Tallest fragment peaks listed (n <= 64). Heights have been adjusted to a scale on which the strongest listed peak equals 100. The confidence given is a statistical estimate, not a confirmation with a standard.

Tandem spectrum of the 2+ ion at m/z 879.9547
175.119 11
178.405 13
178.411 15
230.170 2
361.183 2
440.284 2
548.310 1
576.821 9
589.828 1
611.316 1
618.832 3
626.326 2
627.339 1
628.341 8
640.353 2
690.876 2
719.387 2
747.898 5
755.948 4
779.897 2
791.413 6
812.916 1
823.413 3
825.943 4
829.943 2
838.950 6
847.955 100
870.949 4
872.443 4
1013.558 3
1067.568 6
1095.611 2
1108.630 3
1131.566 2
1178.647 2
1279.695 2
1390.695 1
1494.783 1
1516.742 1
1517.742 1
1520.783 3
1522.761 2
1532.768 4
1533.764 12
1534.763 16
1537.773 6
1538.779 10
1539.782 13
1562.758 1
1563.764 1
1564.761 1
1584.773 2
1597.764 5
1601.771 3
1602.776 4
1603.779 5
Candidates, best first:
1) [+304.2071]-LSGGTTM[+15.9949]YPGIADR, moderate, 75%
Measured neutral mass: 1757.895 Da
Fragment assignments:
175.119 y1+
361.183 y3+
628.341 y6+
1131.566 b8+
611.316 y6-NH3+
1067.568 b8-CH4SO+
1520.783 b13-CH4SO+
847.955 precursor-CH4SO++
870.949 precursor-H2O++

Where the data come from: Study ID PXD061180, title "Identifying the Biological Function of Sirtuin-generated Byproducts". The sample was sourced from Homo sapiens. Conditions of this sample: strain: HCT116; material: cell lysate; extract: soluble fraction after 48-58 °C heat gradient; multiplexed treatments: water control, O-acetyl-ADP-ribose, ADP-ribose, nicotinamide, NAD, AMP (1 mM each). Digestion of the proteins employed trypsin. For these measurements the instrument was Orbitrap Fusion Lumos and fragmentation was done by HCD.